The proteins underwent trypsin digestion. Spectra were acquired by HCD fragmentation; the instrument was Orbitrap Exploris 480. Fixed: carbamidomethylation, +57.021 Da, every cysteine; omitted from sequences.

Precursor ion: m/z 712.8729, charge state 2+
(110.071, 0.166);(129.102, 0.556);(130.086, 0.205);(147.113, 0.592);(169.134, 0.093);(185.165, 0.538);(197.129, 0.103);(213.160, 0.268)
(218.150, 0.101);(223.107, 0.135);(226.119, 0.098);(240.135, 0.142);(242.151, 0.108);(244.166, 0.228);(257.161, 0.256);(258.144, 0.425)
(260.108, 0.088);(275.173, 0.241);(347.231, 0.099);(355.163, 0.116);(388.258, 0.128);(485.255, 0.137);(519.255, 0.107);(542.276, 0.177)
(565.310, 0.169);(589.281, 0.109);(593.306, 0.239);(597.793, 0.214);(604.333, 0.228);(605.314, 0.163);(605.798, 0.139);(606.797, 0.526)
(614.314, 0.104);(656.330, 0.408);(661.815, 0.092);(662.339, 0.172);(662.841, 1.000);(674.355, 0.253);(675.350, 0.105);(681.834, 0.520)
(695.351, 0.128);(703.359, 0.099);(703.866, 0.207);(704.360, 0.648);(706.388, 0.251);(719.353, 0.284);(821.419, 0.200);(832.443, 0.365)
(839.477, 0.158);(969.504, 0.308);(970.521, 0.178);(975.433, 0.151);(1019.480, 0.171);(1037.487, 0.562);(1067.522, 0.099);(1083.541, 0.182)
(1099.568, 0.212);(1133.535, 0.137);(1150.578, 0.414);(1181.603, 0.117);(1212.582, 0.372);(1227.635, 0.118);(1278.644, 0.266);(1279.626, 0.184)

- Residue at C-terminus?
  It is lysine (K).

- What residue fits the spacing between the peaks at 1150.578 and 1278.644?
  A gap of 128.066 fits glutamine (Q), residue mass 128.059.

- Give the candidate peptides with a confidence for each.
  LVENHLDSEIQK
Match confidence: secure

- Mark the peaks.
  147.113 = y1 +K, 275.173 = y2 +Q, 388.258 = y3 +I, 604.333 = y5 +SE, 719.353 = y6 +D, 832.443 = y7 +L, 969.504 = y8 +H, 485.255 = y8^2+, 1083.541 = y9 +N, 542.276 = y9^2+, 1212.582 = y10 +E, 606.797 = y10^2+, 656.330 = y11^2+ +V, 213.160 = b2 +LV, 593.306 = b5 +ENH, 706.388 = b6 +L, 821.419 = b7 +D, 1037.487 = b9 +SE, 519.255 = b9^2+, 1150.578 = b10 +I, 1278.644 = b11 +Q, 129.102 = y1-H2O, 130.086 = y1-NH3, 257.161 = y2-H2O, 258.144 = y2-NH3, 597.793 = y10-H2O^2+, 1019.480 = b9-H2O, 1133.535 = b10-NH3, 185.165 = a2, 565.310 = a5, 703.866 = parent-H2O^2+, 704.360 = parent-NH3^2+, 242.151 = int IQ, 110.071 = imm. H

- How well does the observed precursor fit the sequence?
  Calc. m/z 712.8726, error +0.4 ppm.

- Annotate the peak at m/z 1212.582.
  mz=1212.582; ion=y10; description=the last 10 residues (ENHLDSEIQK), charge 1+

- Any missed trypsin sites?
  No site was missed.

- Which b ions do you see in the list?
  b2, b5, b6, b7, b9, b10 and b11.